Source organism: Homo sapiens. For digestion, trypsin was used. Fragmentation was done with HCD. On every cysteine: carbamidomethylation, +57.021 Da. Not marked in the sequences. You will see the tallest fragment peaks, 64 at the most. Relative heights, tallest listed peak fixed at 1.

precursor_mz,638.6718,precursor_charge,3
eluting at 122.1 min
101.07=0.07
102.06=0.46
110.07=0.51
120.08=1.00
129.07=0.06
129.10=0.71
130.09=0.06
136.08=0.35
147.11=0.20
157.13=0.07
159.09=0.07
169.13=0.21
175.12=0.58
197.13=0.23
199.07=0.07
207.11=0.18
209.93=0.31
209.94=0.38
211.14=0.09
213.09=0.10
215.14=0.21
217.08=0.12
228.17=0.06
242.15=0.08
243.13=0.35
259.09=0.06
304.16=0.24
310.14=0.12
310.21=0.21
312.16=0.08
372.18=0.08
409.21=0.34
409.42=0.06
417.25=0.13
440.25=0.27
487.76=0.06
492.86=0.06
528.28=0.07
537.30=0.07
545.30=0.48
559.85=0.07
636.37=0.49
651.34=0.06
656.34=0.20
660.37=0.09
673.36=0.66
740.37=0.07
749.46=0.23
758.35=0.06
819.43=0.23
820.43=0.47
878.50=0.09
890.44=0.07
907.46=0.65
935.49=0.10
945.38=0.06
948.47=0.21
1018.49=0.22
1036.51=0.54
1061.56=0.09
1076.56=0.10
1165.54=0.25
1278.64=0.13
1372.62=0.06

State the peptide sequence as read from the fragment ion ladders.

For the precursor at m/z 638.6718 in charge state 3+, the neutral mass is 1912.994 Da.

y ions, from the C-terminus, starting at water plus a proton (19.018):
y1 175.12: +156.10 = R
y2 304.16: +129.04 = maybe E
y3 417.25: +113.09 = L/I
y4 545.30: +128.05 = Q
y5 673.36: +128.06 = Q
y6 820.43: +147.07 = F
y7 907.46: +87.03 = S
y8 1036.51: +129.05 = E
y9 1165.54: +129.03 = E
y10 1278.64: +113.10 = L/I
MH+ exceeds the last y ion by 635.36, corresponding to a stretch of undetermined residues

Start at 1.007 (a proton) and follow the b series from the N-terminus:
b2 228.17: +227.16 = a gap (could be K + V, in either order)
b4 440.25: +212.08 = a gap (could be D + P, in either order)
b5 537.30: +97.05 = P
b6 636.37: +99.07 = V
b7 749.46: +113.09 = L/I
b8 878.50: +129.04 = E

Partial sequence: <227.16><212.08>PVLEESFQQL<129.04>R. Any L could be I.

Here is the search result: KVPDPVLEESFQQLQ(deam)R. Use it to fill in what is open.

227.16 Da is KV, whose residues add up to 227.163.
212.08 Da is PD, whose residues add up to 212.080.
129.04 Da is Q(deam), whose residues add up to 129.043.
Peptide mass: 1912.989 Da (calculated).

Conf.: firm, 99%
Annotated peaks:
y(1)	175.12
y(2)	304.16
y(3)	417.25
y(4)	545.30
y(5)	673.36
y(6)	820.43
y(7)	907.46
y(8)	1036.51
y(9)	1165.54
y(10)	1278.64
b(2)	228.17
b(4)	440.25
b(5)	537.30
b(6)	636.37
b(7)	749.46
b(8)	878.50
y(4)-NH3	528.28
y(5)-NH3	656.34
y(7)-NH3	890.44
y(8)-H2O	1018.49
b(2)-NH3	211.14
b(10)-H2O	1076.56
int. VP-CO	169.13
int. VP	197.13
int. ES-H2O	199.07
int. PD	213.09
int. LE-CO	215.14
int. ES	217.08
int. QL	242.15
int. LE	243.13
int. EE	259.09
int. PDP	310.14
int. PVL	310.21
int. VPD	312.16
int. LEE	372.18
int. VPDP	409.21
int. PDPVLE	651.34
imm(Q)	101.07
imm(E)	102.06
imm(F)	120.08